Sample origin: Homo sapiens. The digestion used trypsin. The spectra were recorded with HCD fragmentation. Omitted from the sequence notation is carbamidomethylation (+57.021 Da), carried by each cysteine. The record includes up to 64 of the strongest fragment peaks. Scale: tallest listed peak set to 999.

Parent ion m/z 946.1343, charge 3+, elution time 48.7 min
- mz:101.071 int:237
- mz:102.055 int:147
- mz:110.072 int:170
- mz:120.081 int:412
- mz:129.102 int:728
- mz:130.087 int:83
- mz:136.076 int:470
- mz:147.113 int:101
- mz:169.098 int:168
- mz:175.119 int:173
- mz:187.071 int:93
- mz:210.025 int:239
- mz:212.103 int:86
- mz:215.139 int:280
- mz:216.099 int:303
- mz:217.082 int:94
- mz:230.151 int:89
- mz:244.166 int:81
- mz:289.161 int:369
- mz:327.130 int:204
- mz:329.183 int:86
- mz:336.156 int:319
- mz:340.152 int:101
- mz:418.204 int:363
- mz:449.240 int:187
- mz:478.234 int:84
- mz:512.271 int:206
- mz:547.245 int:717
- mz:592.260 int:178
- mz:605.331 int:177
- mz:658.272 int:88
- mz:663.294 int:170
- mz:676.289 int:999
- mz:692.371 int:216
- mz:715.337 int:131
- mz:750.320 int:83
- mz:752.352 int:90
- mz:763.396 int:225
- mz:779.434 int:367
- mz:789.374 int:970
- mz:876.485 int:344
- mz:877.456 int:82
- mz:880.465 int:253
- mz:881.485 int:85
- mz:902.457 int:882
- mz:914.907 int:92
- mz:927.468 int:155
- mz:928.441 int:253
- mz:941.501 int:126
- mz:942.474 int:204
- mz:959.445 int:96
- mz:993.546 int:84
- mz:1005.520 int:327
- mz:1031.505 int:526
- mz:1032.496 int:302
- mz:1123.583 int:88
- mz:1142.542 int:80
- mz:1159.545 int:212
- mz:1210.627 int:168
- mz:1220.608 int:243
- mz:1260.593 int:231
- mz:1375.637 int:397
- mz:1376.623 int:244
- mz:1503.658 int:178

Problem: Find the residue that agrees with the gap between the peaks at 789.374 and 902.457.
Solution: The interval measures 113.083 and matches leucine or isoleucine (L/I), residue mass 113.084.

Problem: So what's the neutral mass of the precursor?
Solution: Subtract 1.00728 from the m/z and multiply the result by 3: 2835.381 Da.

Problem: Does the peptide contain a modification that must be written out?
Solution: Yes. What should be reported: deamidation on Q20.

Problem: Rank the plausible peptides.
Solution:
1. LTKDFSALESQLQDTQELLQ(+0.98)EENR	confident, 99%

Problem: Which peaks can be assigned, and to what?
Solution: 101.071 (immonium Q); 102.055 (immonium E); 120.081 (immonium F); 175.119 (y1+); 215.139 (b2+); 216.099 (int(SQ)); 217.082 (int(ES)); 230.151 (int(TK)); 289.161 (y2+); 329.183 (int(SQL)); 418.204 (y3+); 547.245 (y4+); 605.331 (b5+); 658.272 (y5-H2O+); 676.289 (y5+); 692.371 (b6+); 752.352 (y12++); 763.396 (b7+); 789.374 (y6+); 876.485 (b8+); 902.457 (y7+); 959.445 (b17-NH3++); 1005.520 (b9+); 1031.505 (y8+); 1142.542 (y9-NH3+); 1159.545 (y9+); 1220.608 (b11+); 1260.593 (y10+); 1375.637 (y11+)

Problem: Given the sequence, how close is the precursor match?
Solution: A theoretical m/z of 946.1331 puts the error at +1.3 ppm.

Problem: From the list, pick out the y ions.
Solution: y1, y2, y3, y4, y5, y6, y7, y8, y9, y10, y11 and y12.

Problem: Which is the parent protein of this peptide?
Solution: Myosin-9 (MYH9, P35579), residues 1299 to 1322.

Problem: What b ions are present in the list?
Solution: b2, b5, b6, b7, b8, b9 and b11.